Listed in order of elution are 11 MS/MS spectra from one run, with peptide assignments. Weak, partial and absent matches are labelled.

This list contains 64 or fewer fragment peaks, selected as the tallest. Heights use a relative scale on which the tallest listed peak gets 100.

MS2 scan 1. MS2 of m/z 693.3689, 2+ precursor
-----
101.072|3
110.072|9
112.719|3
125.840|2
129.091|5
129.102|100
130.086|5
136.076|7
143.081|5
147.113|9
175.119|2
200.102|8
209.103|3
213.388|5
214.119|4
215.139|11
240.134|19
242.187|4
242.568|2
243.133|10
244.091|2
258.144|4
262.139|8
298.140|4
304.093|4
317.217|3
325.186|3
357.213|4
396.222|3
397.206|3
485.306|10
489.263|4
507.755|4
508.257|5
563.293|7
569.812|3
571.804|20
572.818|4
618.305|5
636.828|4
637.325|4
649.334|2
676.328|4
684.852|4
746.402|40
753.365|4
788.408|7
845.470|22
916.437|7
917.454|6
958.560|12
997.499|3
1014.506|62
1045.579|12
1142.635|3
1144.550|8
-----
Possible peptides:
1. IEKPEAVENIDK selected as M+1: very high, 99%
Peak labels:
y1 +K 147.113
y2 +D 262.139
y4 +NI 489.263
y5 +E 618.305
y7 +AV 788.408
y8 +E 917.454
y9 +P 1014.506
y9++ 507.755
y10++ +K 571.804
b2 +IE 243.133
y1-H2O 129.102
y1-NH3 130.086
y3-H2O 357.213
y9-NH3 997.499
y10-NH3++ 563.293
a2 215.139
PEA internal 298.140
PEAV internal 397.206
y9++ isotope 508.257

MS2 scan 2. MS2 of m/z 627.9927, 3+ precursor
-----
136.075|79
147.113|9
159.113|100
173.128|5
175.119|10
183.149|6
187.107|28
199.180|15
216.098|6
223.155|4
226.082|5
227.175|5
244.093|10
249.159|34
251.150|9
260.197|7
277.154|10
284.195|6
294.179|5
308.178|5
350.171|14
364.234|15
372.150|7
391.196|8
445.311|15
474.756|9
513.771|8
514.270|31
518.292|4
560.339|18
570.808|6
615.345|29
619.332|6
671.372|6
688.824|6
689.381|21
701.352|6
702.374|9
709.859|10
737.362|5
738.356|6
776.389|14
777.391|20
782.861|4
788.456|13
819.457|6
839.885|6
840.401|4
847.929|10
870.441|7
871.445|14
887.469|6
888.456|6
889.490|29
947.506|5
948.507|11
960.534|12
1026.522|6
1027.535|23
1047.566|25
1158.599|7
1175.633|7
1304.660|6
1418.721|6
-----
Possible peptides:
1. SVYINEQSATVEDGKIK selected as M+1: very high, 99%
Peak labels:
y1 +K 147.113
y2 +I 260.197
y4 +GK 445.311
y5 +D 560.339
y6 +E 689.381
y7 +V 788.456
y8 +T 889.490
y9 +A 960.534
y10 +S 1047.566
y11 +Q 1175.633
y12 +E 1304.660
y13 +N 1418.721
y13++ 709.859
y15++ +YI 847.929
b2 +SV 187.107
b3 +Y 350.171
y6-H2O 671.372
y11-NH3 1158.599
y13-NH3++ 701.352
y16-H2O++ 888.456
a2 159.113
QS internal 216.098
NE-H2O internal 226.082
NE internal 244.093
YI-CO internal 249.159
YI internal 277.154
NEQ internal 372.150
YIN internal 391.196
Y immonium 136.075

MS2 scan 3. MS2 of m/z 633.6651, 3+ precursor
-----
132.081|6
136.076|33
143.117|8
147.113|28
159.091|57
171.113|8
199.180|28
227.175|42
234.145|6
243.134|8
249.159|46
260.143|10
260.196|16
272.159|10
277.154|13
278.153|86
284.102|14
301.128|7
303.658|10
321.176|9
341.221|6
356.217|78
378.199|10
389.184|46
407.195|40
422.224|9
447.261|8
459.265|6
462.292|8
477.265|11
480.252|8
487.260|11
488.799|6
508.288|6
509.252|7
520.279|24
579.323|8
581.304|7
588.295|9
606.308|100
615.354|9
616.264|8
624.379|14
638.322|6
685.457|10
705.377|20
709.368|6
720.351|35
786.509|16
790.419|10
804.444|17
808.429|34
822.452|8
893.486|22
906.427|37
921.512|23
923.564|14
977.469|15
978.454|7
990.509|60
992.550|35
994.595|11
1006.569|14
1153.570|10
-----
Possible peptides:
1. VASLHATQLAWNPSTSSK selected as M+1: very high, 99%
Peak labels:
y1 +K 147.113
y2 +S 234.145
y3 +S 321.176
y4 +T 422.224
y5 +S 509.252
y6 +P 606.308
y6++ 303.658
y7 +N 720.351
y8 +W 906.427
y9 +A 977.469
b2 +VA 171.113
b5 +SLH 508.288
b6 +A 579.323
b8 +TQ 808.429
b9 +L 921.512
b10 +A 992.550
y6-H2O 588.295
b8-H2O 790.419
b11-NH3++ 581.304
b12-NH3++ 638.322
a2 143.117
ASL internal 272.159
W immonium 159.091

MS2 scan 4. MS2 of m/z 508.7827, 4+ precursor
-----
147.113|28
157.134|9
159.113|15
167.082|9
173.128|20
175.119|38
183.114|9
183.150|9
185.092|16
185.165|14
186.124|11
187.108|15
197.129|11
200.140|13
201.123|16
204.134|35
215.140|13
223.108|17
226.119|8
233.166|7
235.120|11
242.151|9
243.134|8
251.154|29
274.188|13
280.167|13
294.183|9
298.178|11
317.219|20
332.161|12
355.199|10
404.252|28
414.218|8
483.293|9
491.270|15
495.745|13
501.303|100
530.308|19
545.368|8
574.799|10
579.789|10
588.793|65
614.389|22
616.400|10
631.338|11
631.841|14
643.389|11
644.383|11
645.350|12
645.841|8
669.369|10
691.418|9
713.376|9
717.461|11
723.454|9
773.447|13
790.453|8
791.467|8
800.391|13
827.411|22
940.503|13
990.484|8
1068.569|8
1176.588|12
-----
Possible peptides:
1. VSYPIHHIDNIQLPSIGK selected as M+1: very high, 98%
Peak labels:
y1 +K 147.113
y2 +G 204.134
y3 +I 317.219
y3++ 159.113
y4 +S 404.252
y5 +P 501.303
y5++ 251.154
y6 +L 614.389
y13+++ 491.270
b2 +VS 187.108
b10 1176.588
b10++ 588.793
y2-H2O 186.124
y5-H2O 483.293
y5-H2O++ 242.151
b3-H2O 332.161
b10-H2O++ 579.789
PS-H2O internal 167.082
SI-CO internal 173.128
SI-H2O internal 183.114
PS internal 185.092
SI internal 201.123
LPS-H2O internal 280.167
LPS internal 298.178
PSIG internal 355.199
PIHHID internal 713.376

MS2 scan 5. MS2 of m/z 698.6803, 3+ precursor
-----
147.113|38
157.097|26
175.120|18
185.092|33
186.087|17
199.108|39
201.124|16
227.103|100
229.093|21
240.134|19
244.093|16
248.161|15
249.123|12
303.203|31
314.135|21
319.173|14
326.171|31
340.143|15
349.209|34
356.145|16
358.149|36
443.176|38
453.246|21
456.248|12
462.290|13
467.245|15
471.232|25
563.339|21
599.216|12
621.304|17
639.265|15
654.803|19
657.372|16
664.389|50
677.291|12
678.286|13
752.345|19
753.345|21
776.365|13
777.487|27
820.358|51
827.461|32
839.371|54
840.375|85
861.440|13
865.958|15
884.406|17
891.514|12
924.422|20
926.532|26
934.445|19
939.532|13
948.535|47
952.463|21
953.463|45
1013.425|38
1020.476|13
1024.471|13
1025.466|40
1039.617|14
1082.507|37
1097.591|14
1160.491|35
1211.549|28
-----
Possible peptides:
1. ANN[Deamidated]QDLINNM[Oxidation]GNLTTLTTK selected as M+1: very low, 35%
2. ANNQDLIN[Deamidated]NM[Oxidation]GNLTTLTTK selected as M+1: very low, 25%
3. ANNQ[Deamidated]DLINNM[Oxidation]GNLTTLTTK selected as M+1: very low, 15%
4. AN[Deamidated]NQDLINNM[Oxidation]GNLTTLTTK selected as M+1: very low, 5%
5. none of these: very low, 20%
Peak labels for the leading candidate:
y1 +K 147.113
y2 +T 248.161
y3 +T 349.209
y4 +L 462.290
y5 +T 563.339
y6 +T 664.389
y8 +NL 891.514
y9 +G 948.535
b2 +AN 186.087
b8 884.406
b6-H2O 639.265
b7-NH3 753.345
DLIN internal 456.248

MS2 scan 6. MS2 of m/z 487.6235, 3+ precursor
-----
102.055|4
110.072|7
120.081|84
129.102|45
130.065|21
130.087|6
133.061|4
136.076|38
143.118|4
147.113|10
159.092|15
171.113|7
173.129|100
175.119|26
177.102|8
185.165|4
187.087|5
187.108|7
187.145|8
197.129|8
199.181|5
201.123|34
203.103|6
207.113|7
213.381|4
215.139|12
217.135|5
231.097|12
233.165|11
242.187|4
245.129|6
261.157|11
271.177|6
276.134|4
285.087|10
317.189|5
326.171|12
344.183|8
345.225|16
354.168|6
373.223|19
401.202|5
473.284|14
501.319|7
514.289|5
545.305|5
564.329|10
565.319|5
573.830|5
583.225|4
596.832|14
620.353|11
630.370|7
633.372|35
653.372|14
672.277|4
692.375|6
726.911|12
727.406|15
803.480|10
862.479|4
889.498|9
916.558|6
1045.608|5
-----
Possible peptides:
1. SLLTELGLPFKKN selected as M+1: very high, 99%
Peak labels:
y1 +N 133.061
y2 +K 261.157
y5 +PFK 633.372
y5++ 317.189
y7 +GL 803.480
y8 +L 916.558
y9 +E 1045.608
y10++ +T 573.830
y11++ +L 630.370
b2 +SL 201.123
y10-NH3++ 565.319
a2 173.129
LTE-H2O internal 326.171
LTE internal 344.183
PFK internal 373.223
TELG internal 401.202
PFKK internal 501.319
E immonium 102.055
F immonium 120.081

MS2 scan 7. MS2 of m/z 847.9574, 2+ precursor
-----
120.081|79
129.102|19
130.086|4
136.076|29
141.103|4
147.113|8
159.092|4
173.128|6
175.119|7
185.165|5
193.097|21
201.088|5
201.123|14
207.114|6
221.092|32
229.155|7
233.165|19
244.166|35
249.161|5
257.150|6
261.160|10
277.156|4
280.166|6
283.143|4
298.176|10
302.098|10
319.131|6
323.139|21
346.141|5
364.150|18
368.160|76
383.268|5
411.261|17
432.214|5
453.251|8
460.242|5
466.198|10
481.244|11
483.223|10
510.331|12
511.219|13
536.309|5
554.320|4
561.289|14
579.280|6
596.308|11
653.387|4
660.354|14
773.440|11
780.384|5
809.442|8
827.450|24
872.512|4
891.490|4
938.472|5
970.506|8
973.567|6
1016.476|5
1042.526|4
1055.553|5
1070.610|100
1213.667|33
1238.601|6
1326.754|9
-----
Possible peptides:
1. GYFIEPTVILTTDPK selected as M+1: very high, 98%
Peak labels:
y1 +K 147.113
y2 +P 244.166
y4 +TD 460.242
y5 +T 561.289
y11 1213.667
y12 +I 1326.754
b2 +GY 221.092
b3 +F 368.160
b4 +I 481.244
y1-H2O 129.102
y1-NH3 130.086
a2 193.097
a4 453.251
TV-CO internal 173.128
TV internal 201.123
FI-CO internal 233.165
FI internal 261.160
PTV-H2O internal 280.166
PTV internal 298.176
PTVI internal 411.261
F immonium 120.081
Y immonium 136.076

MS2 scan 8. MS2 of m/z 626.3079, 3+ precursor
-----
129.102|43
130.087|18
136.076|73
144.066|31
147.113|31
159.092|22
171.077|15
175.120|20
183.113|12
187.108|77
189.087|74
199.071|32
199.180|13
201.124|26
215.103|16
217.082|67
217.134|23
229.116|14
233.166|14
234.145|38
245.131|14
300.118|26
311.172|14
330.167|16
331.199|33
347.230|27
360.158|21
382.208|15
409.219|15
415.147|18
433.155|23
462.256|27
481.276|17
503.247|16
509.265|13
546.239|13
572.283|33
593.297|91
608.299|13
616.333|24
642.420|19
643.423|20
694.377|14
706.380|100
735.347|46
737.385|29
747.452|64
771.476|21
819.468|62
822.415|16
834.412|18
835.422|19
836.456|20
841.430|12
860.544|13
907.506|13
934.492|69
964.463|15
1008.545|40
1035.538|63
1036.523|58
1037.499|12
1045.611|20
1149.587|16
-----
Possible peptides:
1. APNVVPDFAEVYYYAR selected as M+3: high, 90%
Peak labels:
y1 +R 175.120
y3 +YA 409.219
y4 +Y 572.283
y5 +Y 735.347
y6 +V 834.412
b4 382.208
b5 +V 481.276
b8-H2O 822.415
Y immonium 136.076
y6 isotope 835.422

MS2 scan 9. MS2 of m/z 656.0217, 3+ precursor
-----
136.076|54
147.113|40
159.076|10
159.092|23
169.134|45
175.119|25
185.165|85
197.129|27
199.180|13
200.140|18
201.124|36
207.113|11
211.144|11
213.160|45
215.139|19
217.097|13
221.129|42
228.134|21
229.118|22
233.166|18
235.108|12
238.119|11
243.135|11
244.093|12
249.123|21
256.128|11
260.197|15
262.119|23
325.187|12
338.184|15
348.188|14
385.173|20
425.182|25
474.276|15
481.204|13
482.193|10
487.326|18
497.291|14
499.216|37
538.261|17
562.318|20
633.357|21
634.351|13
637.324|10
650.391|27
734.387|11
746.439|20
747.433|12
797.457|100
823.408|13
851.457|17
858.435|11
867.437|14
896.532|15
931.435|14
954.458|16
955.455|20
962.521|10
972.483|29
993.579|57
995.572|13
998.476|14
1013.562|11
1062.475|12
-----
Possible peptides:
1. VIFNPGTENPVFYNLLK selected as M+1: very high, 99%
Peak labels:
y1 +K 147.113
y2 +L 260.197
y4 +NL 487.326
y5 +Y 650.391
y6 +F 797.457
y7 +V 896.532
y8 +P 993.579
y8++ 497.291
b2 +VI 213.160
b4 +FN 474.276
b8 858.435
b9 +N 972.483
y5-NH3 633.357
b9-H2O 954.458
b9-NH3 955.455
a2 185.165
GT internal 159.076
PV-CO internal 169.134
PV internal 197.129
NL-CO internal 200.140
NL internal 228.134
PGT-H2O internal 238.119
EN internal 244.093
PGT internal 256.128
FN internal 262.119
PGTE internal 385.173
FYN internal 425.182
PGTEN internal 499.216
PVFYNL internal 734.387
Y immonium 136.076

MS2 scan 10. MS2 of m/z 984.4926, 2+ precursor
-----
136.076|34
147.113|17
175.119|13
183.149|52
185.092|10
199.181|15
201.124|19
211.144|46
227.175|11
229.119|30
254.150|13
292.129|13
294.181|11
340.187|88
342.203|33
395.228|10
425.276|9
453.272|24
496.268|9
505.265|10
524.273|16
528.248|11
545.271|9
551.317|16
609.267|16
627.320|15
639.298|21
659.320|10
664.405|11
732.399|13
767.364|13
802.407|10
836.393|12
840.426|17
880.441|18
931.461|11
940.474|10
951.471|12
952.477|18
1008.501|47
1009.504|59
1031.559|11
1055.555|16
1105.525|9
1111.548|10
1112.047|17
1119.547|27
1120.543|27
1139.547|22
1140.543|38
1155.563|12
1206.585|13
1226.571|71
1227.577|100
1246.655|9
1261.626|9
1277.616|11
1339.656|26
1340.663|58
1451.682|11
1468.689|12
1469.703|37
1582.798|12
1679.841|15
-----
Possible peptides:
1. VGMPLEISMGALQDETFK selected as M+2: very high, 99%
Peak labels:
y1 +K 147.113
y2 +F 294.181
y3 +T 395.228
y4 +E 524.273
y5 +D 639.298
y6 +Q 767.364
y7 +L 880.441
y8 +A 951.471
y9 +G 1008.501
y10 +M 1139.547
y11 +S 1226.571
y12 +I 1339.656
y13 +E 1468.689
b6 627.320
y13-NH3 1451.682
b9-H2O 940.474
PLE internal 340.187
PLEI internal 453.272
y8 isotope 952.477
y9 isotope 1009.504
y10 isotope 1140.543
y11 isotope 1227.577
y12 isotope 1340.663
y13 isotope 1469.703

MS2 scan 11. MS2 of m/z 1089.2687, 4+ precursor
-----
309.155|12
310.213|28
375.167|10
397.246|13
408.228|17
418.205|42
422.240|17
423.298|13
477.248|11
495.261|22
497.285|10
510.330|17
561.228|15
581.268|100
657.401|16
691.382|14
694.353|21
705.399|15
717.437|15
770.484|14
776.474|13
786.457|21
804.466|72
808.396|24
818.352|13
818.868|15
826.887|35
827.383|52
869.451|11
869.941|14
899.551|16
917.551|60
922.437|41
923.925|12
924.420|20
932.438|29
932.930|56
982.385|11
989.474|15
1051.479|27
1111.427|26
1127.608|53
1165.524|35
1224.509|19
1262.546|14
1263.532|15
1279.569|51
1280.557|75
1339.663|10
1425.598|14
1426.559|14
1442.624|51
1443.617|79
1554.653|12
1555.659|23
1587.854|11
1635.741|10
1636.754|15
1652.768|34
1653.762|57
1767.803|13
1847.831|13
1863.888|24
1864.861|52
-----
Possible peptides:
1. FFLSPLVLPYNADGSYNEFGGSLPN[Deamidated]PLYNNENNIYENR selected as M+1: moderate, 70%
2. FFLSPLVLPYNADGSYNEFGGSLPNPLYN[Deamidated]NENNIYENR selected as M+1: very low, 20%
Peak labels for the leading candidate:
y3 +ENR 418.205
y4 +Y 581.268
y5 +I 694.353
y6 +N 808.396
y7 +N 922.437
y8 +E 1051.479
y9 +N 1165.524
y10 +N 1279.569
y11 +Y 1442.624
y13 +PL 1652.768
y13++ 826.887
y14 +N[Deamidated] 1767.803
y15 +P 1864.861
y15++ 932.930
y16++ +L 989.474
b3 +FFL 408.228
b4 +S 495.261
b6 +PL 705.399
b7 +V 804.466
b8 +L 917.551
y10-NH3 1262.546
y11-NH3 1425.598
y13-NH3 1635.741
y15-NH3 1847.831
y15-H2O++ 923.925
y15-NH3++ 924.420
b4-H2O 477.248
b7-H2O 786.457
a7 776.474
PLV internal 310.213
PYN internal 375.167
SPLV internal 397.246
PLVL internal 423.298
PYNAD internal 561.228
y13++ isotope 827.383
y11 isotope 1443.617
y13-NH3 isotope 1636.754
y13 isotope 1653.762

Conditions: Sample origin: Maribacter sp. MAR_2009_72. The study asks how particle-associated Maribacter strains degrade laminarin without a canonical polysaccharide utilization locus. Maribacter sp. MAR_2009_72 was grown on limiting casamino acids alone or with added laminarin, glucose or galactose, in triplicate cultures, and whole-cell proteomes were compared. The sample: strain: MAR_2009_72 (DSM 29384); material: cells; medium: HaHa_100V with 0.3 g/L casamino acids; treatment: galactose; dose: 2 g/L; time: harvest at OD600 0.25. Proteins were cut into peptides with trypsin. Fragmentation: HCD; instrument: Q Exactive HF.